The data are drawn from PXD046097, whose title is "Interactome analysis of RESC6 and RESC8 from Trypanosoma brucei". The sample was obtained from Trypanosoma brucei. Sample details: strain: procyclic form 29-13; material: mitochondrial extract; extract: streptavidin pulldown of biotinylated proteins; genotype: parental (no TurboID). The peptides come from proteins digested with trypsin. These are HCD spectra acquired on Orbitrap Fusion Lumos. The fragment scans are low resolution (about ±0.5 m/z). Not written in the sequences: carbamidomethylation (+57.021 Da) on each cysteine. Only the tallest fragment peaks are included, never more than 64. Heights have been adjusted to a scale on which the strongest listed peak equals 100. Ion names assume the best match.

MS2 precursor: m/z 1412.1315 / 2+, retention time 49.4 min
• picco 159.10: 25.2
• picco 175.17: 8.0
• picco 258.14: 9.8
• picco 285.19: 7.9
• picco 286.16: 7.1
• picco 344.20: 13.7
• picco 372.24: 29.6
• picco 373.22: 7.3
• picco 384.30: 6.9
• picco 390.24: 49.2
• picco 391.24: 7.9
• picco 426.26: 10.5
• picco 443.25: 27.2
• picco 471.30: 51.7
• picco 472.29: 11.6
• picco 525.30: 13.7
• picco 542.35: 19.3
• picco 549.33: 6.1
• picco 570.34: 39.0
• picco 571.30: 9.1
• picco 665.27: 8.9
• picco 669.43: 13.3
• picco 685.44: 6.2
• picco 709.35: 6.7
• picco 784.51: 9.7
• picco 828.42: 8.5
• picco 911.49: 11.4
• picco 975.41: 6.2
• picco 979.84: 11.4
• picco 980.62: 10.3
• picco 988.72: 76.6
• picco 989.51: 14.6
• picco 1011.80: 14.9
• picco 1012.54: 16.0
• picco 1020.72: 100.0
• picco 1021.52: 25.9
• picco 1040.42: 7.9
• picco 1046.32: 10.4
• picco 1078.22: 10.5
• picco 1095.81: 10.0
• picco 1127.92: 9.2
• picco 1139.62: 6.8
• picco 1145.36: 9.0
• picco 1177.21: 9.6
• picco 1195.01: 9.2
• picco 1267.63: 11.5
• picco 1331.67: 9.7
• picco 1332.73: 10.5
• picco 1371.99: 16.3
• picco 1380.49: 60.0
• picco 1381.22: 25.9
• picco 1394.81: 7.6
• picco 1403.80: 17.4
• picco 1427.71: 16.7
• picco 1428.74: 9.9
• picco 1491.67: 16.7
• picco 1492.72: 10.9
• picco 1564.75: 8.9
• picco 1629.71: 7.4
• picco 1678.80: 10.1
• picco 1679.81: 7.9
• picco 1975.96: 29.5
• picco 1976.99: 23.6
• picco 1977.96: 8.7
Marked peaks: y(1) +R 175.17, y(4) +GSA 390.24, y(6) +CD 665.27, y(7) +Y 828.42, y(8) +M(+15.99) 975.41, y(12) 1331.67, y(13) +C 1491.67, y(18)^2 1020.72, y(19)^2 +D 1078.22, y(21)^2 +VV 1177.21, b(4) 372.24, b(5) +V 471.30, b(6) +V 570.34, b(7) +V 669.43, b(8) +D 784.51, b(13) 1332.73, a(4) 344.20, a(5) 443.25, a(6) 542.35, Imm-W 159.10, y(4) isotope 391.24, b(5) isotope 472.29, b(6) isotope 571.30
ID: GGAWVVVDPSINHCGAVEM(+15.99)YCDGSAR (confidence 0.90)
PTMs: oxidation on M19 | Monoisotopic mass: 2822.2211 Da | Precursor error: +9.7 ppm | Bond coverage: 12 of 25 | Protein match: Acetyl-CoA carboxylase, putative (Tb08.10K10.720, Q57YR7) | Protein positions: 1942-1967 | Protein's organism: Trypanosoma brucei | Neutral mass: 2822.248 Da | Order not fixed by the main ion series: G1-W4, P9-H13, G15-E18, C21-D22, G23-A25